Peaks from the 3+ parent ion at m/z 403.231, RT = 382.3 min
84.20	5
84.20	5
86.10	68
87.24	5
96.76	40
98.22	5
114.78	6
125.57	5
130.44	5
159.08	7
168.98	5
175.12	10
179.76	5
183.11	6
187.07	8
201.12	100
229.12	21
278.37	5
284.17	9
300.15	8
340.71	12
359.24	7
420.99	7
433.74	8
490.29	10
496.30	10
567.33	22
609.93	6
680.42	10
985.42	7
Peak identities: {"201.12": "a(2)", "86.10": "L/I immonium", "567.33": "y(5)", "229.12": "b(2)", "340.71": "y(6)(2+)", "496.30": "y(4)", "175.12": "y(1)", "680.42": "y(6)", "490.29": "y(9)(2+)", "284.17": "y(5)(2+)", "187.07": "GE internal", "433.74": "y(8)(2+)", "300.15": "LGE internal", "359.24": "y(3)", "159.08": "GE-28 internal"}
Top candidate: DLLGELAHAIR (very strong)
Molecular formula: C53H90N16O16; Calculated monoisotopic mass: 1206.6721 Da; Intensity explained: 73%; Bond coverage: 7 of 10; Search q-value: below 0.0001

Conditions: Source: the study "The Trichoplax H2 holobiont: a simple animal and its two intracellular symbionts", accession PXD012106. The biological material was derived from Trichoplax sp. H2. Peptides were produced with trypsin as the protease. Instrument and fragmentation method: Q Exactive, HCD.